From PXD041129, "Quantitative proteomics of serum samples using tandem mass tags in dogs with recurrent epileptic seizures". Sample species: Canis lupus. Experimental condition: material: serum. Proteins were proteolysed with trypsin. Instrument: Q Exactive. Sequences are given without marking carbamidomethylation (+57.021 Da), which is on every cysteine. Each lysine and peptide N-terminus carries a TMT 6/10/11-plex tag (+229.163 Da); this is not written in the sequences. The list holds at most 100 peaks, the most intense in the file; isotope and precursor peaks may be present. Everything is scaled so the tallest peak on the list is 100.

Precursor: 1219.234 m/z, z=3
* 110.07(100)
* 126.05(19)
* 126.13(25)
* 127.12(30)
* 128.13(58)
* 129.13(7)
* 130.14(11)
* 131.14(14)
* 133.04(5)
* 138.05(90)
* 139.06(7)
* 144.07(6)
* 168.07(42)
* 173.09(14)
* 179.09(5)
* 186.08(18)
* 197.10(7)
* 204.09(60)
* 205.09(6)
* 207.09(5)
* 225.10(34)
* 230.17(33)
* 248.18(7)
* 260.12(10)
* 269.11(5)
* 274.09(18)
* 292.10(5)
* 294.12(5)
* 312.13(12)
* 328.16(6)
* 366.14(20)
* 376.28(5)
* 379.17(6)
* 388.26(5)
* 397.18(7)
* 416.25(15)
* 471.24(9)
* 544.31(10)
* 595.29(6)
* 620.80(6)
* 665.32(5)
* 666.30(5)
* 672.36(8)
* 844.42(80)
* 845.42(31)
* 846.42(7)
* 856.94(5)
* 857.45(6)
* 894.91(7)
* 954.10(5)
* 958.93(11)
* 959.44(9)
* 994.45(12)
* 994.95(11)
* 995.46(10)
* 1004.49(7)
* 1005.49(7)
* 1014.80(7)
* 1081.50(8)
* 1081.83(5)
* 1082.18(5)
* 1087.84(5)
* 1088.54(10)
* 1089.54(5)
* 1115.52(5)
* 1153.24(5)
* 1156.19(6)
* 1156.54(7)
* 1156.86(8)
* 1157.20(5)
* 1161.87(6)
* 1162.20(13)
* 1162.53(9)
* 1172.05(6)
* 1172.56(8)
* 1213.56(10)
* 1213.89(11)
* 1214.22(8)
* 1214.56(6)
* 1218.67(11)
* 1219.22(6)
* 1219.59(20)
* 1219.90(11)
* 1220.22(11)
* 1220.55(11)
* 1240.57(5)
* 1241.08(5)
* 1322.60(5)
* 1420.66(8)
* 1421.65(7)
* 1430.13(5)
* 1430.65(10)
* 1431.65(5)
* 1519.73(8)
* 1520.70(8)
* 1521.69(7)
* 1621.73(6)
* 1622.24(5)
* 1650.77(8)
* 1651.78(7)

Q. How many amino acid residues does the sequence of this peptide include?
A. Its length is 30 residues.

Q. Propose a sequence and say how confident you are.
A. WQQGDPFTCAVMHEALQNHYTDLSLSHSPG
Confidence: near certain

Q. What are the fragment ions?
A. 110.07 = immonium H | 844.42 = b5 | 128.13 = reporter | 230.17 = intact tag | 845.42 = b5 M+1 | 127.12 = reporter | 126.13 = reporter | 416.25 = b1 | 173.09 = y2 | 131.14 = reporter | 994.45 = b15(2+) | 312.13 = internal SHS | 994.95 = b15(2+) M+1 | 130.14 = reporter | 958.93 = b14(2+) | 1213.89 = prec-17(3+) M+1 | 544.31 = b2 | 260.12 = y3 | 1088.54 = b7 | 995.46 = b15(2+) M+2 | 1213.56 = prec-17(3+) | 959.44 = b14(2+) M+1 | 1214.22 = prec-17(3+) M+2 | 1650.77 = b12 | 672.36 = b3 | 1420.66 = b10 | 1172.56 = b18(2+) M+1 | 1519.73 = b11 | 129.13 = reporter | 1421.65 = b22-17(2+) | 397.18 = y4 | 1651.78 = b12 M+1 | 846.42 = b5 M+2 | 379.17 = y4-18 | 1621.73 = b26-17(2+) | 1172.05 = b18(2+) | 1214.56 = prec-17(3+) M+3 | 1430.13 = b22(2+) | 388.26 = a1 | 294.12 = internal SHS-18 | 133.04 = immonium C(cam) | 1240.57 = b19(2+) | 1241.08 = b19(2+) M+1 | 1089.54 = b7 M+1 | 1622.24 = b26-17(2+) M+1